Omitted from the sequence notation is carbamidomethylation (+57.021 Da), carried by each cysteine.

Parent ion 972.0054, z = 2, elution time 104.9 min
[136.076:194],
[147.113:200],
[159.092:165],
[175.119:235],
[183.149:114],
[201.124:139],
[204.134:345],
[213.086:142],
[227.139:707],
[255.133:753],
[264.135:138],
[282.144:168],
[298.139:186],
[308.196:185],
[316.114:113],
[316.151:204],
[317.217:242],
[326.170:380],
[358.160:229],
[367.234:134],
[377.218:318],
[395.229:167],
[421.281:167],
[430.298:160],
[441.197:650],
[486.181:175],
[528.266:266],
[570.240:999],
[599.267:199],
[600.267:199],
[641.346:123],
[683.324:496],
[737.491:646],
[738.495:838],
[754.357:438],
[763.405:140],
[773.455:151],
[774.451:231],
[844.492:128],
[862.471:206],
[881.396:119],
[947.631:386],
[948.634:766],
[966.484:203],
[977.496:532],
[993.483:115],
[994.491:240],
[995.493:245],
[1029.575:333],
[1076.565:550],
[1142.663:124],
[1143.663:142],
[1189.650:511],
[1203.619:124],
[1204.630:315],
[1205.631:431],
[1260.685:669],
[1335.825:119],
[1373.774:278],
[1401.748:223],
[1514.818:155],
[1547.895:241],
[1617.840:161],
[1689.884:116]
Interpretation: (+26)-DLADELALVDVMEDKLK
Estimated confidence: fairly high
Modified residues: an acetaldehyde adduct on the N-terminus; Monoisotopic mass: 1941.9969 Da; Precursor error: -0.3 ppm; Backbone bonds with an ion: 11 of 16; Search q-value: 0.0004; From protein: L-lactate dehydrogenase A chain (Ldha, P06151)
Peaks accounted for:
570.240: b5
255.133: b2
227.139: a2
1260.685: y11
441.197: b4
1076.565: y9
977.496: y8
1189.650: y10
683.324: b6
754.357: b7
326.170: b3
1373.774: y12
358.160: int(DEL)
862.471: y7
147.113: y1
1617.840: y14
763.405: y6
316.114: int(ADE)

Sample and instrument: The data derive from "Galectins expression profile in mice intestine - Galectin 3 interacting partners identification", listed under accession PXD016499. Species: Mus musculus. The sample: strain: C57BL/6; material: jejunum enterocytes. enzyme=trypsin. Fragmentation by HCD.